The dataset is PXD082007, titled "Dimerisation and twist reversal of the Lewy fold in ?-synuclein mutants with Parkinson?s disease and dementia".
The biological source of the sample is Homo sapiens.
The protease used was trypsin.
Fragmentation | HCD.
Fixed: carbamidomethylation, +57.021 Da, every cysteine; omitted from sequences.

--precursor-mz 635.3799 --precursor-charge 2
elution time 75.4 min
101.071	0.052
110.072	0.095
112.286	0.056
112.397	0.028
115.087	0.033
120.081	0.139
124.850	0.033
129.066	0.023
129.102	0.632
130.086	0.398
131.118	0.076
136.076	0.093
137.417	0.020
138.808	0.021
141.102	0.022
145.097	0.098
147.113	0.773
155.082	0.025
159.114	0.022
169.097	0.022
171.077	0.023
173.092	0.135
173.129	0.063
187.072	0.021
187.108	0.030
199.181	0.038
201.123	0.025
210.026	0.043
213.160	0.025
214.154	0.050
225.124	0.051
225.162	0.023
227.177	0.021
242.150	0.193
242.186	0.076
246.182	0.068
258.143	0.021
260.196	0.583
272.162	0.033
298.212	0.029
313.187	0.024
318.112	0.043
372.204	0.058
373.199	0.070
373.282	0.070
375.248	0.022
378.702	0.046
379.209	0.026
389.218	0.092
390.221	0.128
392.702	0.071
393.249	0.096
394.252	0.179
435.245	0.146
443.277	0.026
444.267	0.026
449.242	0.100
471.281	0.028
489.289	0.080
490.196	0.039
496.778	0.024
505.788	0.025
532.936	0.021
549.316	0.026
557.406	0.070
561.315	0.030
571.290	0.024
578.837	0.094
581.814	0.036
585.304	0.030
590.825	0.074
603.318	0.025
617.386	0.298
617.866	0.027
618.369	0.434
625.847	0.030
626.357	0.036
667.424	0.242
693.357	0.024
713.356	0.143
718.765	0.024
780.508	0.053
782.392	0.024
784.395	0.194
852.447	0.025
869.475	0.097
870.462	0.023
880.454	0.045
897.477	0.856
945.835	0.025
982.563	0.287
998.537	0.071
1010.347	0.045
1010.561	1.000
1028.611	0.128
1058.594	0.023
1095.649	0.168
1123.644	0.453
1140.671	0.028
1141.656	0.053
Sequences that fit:
* LQAERDALILK 98%
Modified residues: none | Formula: C56H100N16O17 | Matched intensity: 61% | Bond coverage: 8 of 10 | Species: Homo sapiens
Fragment annotation: {"y(1)": 147.113, "y(2)": 260.196, "y(3)": 373.282, "y(5)": 557.406, "y(9)": 1028.611, "y(10)^2+": 578.837, "b(2)": 242.150, "b(3)": 313.187, "b(6)": 713.356, "b(7)": 784.395, "b(7)^2+": 392.702, "b(8)": 897.477, "b(8)^2+": 449.242, "b(9)": 1010.561, "b(9)^2+": 505.788, "b(10)": 1123.644, "y(1)-H2O": 129.102, "y(1)-NH3": 130.086, "y(2)-H2O": 242.186, "b(2)-NH3": 225.124, "b(8)-NH3": 880.454, "b(9)-H2O^2+": 496.778, "a(2)": 214.154, "a(9)": 982.563, "a(10)": 1095.649, "int. DA": 187.072, "int. LI-CO": 199.181, "int. LI": 227.177, "int. ALI": 298.212, "imm Q": 101.071}